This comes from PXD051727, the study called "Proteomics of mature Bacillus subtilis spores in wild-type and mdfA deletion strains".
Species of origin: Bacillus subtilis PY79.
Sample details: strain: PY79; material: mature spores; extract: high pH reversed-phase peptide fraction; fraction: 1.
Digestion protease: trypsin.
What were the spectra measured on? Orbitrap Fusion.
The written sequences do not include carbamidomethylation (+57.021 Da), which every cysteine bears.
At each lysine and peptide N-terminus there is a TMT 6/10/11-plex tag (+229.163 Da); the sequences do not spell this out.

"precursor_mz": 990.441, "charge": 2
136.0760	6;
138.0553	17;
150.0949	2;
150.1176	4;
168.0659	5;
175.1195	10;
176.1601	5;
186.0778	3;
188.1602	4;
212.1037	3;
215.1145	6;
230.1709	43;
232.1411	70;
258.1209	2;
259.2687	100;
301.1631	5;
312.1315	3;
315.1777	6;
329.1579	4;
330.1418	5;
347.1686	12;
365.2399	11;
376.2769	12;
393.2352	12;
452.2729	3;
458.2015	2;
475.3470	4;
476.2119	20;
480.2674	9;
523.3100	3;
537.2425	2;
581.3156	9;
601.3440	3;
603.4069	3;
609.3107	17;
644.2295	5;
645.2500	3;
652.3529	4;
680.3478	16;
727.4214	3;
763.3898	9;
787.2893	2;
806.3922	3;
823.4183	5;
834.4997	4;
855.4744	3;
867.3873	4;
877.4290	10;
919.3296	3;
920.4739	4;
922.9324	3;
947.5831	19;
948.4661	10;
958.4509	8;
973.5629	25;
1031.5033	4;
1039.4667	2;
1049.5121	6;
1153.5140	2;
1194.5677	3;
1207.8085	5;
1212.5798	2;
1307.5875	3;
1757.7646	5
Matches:
  YSEAM[Oxidation]NATYLDEN[Deamidated]GR - very high
Modified residues: oxidation on M5 and deamidation on N13; Elemental formula: C80[13C]4H127N20[15N]O32S; Monoisotopic mass: 1978.8781 Da; Share of listed intensity explained: 53%; Bonds covered: 11 of 14; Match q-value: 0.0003; Source protein: Proline--tRNA ligase (proS, O31755); Residues: 418-432
Fragment assignments:
175.1195	y1
232.1411	y2
347.1686	y3
476.2119	y4
867.3873	y7
1039.4667	y9
1153.5140	y10
393.2352	b1
480.2674	b2
609.3107	b3
680.3478	b4
215.1145	y2-NH3
329.1579	y3-H2O
330.1418	y3-NH3
458.2015	y4-H2O
1307.5875	y12-CH4SO
763.3898	b5-CH4SO
877.4290	b6-CH4SO
948.4661	b7-CH4SO
1049.5121	b8-CH4SO
1212.5798	b9-CH4SO
365.2399	a1
452.2729	a2
581.3156	a3
652.3529	a4
958.4509	precursor-CH4SO²⁺
136.0760	Imm-Y
230.1709	whole tag